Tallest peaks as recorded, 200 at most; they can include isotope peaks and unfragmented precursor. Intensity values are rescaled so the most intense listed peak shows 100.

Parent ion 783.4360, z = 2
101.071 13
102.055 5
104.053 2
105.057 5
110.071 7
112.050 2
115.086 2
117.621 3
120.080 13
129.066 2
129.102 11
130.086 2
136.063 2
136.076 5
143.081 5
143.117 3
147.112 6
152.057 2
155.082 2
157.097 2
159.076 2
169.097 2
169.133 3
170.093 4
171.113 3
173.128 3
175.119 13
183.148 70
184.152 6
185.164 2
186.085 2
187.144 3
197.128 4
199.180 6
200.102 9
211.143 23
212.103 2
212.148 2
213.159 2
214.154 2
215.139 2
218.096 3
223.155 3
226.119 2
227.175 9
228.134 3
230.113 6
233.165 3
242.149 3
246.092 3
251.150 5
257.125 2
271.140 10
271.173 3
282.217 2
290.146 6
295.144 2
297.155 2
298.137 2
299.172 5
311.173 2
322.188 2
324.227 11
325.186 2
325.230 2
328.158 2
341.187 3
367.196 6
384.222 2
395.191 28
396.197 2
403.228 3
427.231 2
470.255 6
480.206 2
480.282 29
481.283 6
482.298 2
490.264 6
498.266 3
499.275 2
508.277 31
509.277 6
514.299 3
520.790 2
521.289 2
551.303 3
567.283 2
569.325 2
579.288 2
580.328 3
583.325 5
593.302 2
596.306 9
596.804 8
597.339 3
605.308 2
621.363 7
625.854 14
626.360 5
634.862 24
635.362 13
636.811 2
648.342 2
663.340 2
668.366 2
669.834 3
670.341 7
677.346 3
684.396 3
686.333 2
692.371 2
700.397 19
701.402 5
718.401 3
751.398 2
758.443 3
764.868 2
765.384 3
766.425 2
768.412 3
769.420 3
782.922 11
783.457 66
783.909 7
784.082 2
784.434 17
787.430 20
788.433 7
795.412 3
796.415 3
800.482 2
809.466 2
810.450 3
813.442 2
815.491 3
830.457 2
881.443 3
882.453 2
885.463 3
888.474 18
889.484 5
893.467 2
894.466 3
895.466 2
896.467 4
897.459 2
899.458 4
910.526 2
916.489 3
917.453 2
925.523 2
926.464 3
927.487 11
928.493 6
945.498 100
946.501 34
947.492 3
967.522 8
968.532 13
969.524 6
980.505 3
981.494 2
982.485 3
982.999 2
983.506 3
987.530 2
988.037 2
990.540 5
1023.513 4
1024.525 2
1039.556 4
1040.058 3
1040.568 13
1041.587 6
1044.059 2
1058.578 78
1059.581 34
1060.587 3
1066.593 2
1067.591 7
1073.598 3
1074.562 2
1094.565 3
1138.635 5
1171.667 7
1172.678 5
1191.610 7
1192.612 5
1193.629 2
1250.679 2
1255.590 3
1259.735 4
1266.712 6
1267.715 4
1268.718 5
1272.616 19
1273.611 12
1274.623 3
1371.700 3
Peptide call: [Gln->pyro-Glu]-QSVPILGTSPISIDR
Certainty: toss-up, 45%
Next best: [Gln->pyro-Glu]-QSVPILGTSPLSIDR (toss-up, 45%)
Measured neutral mass: 1564.857 Da
Peaks accounted for for the leading candidate: 101.071 is imm. Q, 143.117 is int(LG-CO), 159.076 is int(GT), 169.133 is int(VP-CO), 171.113 is int(LG), 175.119 is y1+, 183.148 is int(PI-CO), 184.152 is int(PI-CO) M+1, 197.128 is int(VP), 199.180 is int(IL-CO), 211.143 is int(PI), 212.148 is int(PI) M+1, 227.175 is int(IL), 290.146 is y2+, 298.137 is b3+, 324.227 is int(PIL), 325.230 is int(PIL) M+1, 367.196 is a4+, 395.191 is b4+, 396.197 is b4+ M+1, 403.228 is y3+, 480.282 is a5+, 481.283 is a5+ M+1, 482.298 is int(PILGT), 490.264 is y4+, 508.277 is b5+, 509.277 is b5+ M+1, 520.790 is y10-H2O++, 521.289 is y10-H2O++ M+1, 569.325 is int(PILGTS), 621.363 is b6+, 625.854 is y12-H2O++, 626.360 is y12-H2O++ M+1, 634.862 is y12++, 635.362 is y12++ M+1, 684.396 is y13++, 700.397 is y6+, 701.402 is y6+ M+1, 769.420 is y7-H2O+, 787.430 is y7+, 788.433 is y7+ M+1, 888.474 is y8+, 889.484 is y8+ M+1, 927.487 is y9-H2O+, 928.493 is y9-H2O+ M+1, 945.498 is y9+, 946.501 is y9+ M+1, 1040.568 is y10-H2O+, 1058.578 is y10+, 1059.581 is y10+ M+1, 1060.587 is y10+ M+2, 1171.667 is y11+, 1172.678 is y11+ M+1, 1268.718 is y12+

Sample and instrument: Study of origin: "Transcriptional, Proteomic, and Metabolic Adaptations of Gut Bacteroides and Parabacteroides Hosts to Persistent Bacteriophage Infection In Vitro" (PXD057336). The study asks how gut Bacteroides and Parabacteroides hosts adapt to persistent phage infection (crAss-like and other phages), allowing phage and host to coexist. Four phage-host pairs were serially co-cultured with phage, or without phage as controls, for 5 days in FAB medium, with 4 biological replicates each. Cell pellets and culture supernatants were collected at mid-log phase on day 5 for proteomics. Enzyme: trypsin. Run on Orbitrap Exploris 480, fragmented with HCD.